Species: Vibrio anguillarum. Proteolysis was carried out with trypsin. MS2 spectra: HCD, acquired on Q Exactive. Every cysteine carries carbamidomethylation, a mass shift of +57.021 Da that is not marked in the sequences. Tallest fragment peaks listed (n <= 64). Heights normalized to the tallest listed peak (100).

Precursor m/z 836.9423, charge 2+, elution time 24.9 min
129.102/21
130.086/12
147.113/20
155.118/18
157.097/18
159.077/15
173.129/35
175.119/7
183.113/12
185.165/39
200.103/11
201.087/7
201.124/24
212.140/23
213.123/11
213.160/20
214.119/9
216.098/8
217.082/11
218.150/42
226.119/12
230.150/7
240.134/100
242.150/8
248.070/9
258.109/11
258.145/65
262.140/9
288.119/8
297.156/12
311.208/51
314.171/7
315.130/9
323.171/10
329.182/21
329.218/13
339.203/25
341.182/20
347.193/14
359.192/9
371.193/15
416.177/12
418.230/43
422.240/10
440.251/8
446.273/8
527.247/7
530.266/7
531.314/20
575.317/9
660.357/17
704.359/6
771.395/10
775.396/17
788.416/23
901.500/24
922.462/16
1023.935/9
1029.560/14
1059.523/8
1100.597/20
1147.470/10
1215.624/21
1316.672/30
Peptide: VGTVTDAQIQEIAEAK (confidence 0.99)
Molecular formula: C71H121N19O27 | Share of listed intensity explained: 63% | Cleavages seen: 14 of 15 | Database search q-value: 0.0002 | Taxon: Vibrio anguillarum | Neutral mass: 1671.870 Da
Ions assigned:
b3-H2O	240.134
b3	258.145
y4	418.230
y2	218.150
y12	1316.672
b4-H2O	339.203
y2-NH3	201.124
y8	901.500
y7	788.416
y11	1215.624
a2	129.102
y3-H2O	329.182
y5	531.314
y1	147.113
y10	1100.597
b2	157.097
y6	660.357
int. IQE	371.193
int. GT	159.077
y9	1029.560
y3	347.193
y1-NH3	130.086
int. TDAQ	416.177
int. QE	258.109
int. AQ	200.103
int. TD	217.082
y7-NH3	771.395
int. GTVT	359.192
int. DAQ	315.130
int. QI	242.150
int. TDA	288.119
b5-H2O	440.251
int. AE	201.087
a3	230.150
int. EIA	314.171